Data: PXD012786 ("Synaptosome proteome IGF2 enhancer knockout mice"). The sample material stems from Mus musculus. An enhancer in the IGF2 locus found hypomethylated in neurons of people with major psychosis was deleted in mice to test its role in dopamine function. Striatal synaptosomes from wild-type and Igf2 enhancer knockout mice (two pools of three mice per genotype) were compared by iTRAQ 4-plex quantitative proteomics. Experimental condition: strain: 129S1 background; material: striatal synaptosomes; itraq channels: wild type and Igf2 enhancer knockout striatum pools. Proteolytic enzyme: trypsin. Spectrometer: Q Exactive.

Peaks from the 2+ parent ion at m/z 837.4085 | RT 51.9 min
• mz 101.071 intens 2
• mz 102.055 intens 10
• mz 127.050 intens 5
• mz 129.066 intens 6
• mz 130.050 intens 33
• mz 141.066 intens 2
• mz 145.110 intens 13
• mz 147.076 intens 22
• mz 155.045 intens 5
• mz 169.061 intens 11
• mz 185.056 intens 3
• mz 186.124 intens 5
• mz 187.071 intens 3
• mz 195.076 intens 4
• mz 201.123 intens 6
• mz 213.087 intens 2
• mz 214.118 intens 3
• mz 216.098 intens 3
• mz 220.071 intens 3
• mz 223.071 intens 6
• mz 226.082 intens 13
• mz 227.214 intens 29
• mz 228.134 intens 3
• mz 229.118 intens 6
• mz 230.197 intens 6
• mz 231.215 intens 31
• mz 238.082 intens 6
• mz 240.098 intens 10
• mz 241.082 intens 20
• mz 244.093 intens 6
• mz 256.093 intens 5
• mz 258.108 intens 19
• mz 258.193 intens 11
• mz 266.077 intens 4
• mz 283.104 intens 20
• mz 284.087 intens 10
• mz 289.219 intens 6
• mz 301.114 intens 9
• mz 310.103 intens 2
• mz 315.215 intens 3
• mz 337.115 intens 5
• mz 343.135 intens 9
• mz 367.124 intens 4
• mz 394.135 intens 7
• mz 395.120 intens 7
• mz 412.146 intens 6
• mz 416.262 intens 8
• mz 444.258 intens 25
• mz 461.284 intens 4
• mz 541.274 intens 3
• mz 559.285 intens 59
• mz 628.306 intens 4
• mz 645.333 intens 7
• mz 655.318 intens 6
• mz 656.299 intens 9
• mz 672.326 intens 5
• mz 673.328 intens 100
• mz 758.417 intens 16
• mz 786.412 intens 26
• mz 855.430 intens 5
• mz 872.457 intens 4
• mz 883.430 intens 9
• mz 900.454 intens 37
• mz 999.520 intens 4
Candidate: [iTRAQ4plex]-LGEDNINVVEGNEQ
Conf.: 0.99
PTMs: an iTRAQ 4-plex tag on the N-terminus; Elemental formula: C66[13C]3H112N19[15N]O28; Monoisotopic mass: 1672.8026 Da; Mass error: -0.1 ppm; Explained intensity: 72%; Bonds covered: 9 of 13; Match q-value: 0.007; From protein: Serine protease 1 (PRSS1, P00760); Location: 73-86; Taxon: Bos taurus; Neutral mass: 1672.802 Da; Termini: one end was not made by the enzyme; Stretches of unproven order: V9-E13
Peaks accounted for: 673.328: b(5) | 559.285: b(4) | 900.454: b(7) | 130.050: y(1)-NH3 | 786.412: b(6) | 444.258: b(3) | 147.076: y(1) | 283.104: int(EGN-H2O) | 258.108: y(2)-H2O | 758.417: a(6) | 226.082: int(NE-H2O) | 145.110: intact tag | 258.193: b(1) | 169.061: int(GE-H2O) | 102.055: immonium E | 883.430: b(7)-NH3 | 301.114: int(EGN) | 656.299: b(5)-NH3 | 416.262: a(3) | 645.333: a(5) | 201.123: int(VE-CO) | 230.197: a(1) | 655.318: b(5)-H2O | 229.118: int(VE) | 129.066: y(1)-H2O | 244.093: int(NE) | 186.124: int(NV-CO) | 872.457: a(7) | 999.520: b(8) | 228.134: int(NI) | 541.274: b(4)-H2O | 214.118: int(NV) | 315.215: b(2) | 216.098: int(NE-CO) | 187.071: int(GE) | 101.071: immonium Q